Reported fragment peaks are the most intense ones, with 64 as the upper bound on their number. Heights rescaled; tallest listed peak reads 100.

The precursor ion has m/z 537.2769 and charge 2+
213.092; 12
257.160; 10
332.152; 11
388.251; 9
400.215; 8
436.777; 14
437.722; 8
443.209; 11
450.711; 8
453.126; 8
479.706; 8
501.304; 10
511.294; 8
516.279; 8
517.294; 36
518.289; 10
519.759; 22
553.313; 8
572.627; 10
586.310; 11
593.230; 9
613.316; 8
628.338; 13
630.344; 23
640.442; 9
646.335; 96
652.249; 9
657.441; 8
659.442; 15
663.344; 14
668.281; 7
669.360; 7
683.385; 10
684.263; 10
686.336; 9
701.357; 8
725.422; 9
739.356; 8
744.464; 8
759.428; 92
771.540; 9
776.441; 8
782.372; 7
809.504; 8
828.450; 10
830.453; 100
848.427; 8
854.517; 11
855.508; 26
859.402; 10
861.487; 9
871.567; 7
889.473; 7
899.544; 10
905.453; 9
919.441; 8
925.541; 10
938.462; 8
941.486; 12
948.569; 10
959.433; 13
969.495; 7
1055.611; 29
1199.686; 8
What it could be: {"DQAIEELQK": "99%"}
PTMs: none
Formula: C45H76N12O18
Theoretical neutral mass: 1072.5401 Da
Explained intensity: 39%
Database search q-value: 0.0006
Order not shown by the fragments: D1-Q2, L7-K9
Fragment annotation:
257.160 y2-H2O
388.251 y3
443.209 internal AIEE
517.294 y4
646.335 y5
668.281 b6-H2O
759.428 y6
830.453 y7
941.486 y8-NH3

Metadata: Enzyme used for proteolysis: trypsin. The measurements were made on timsTOF Pro.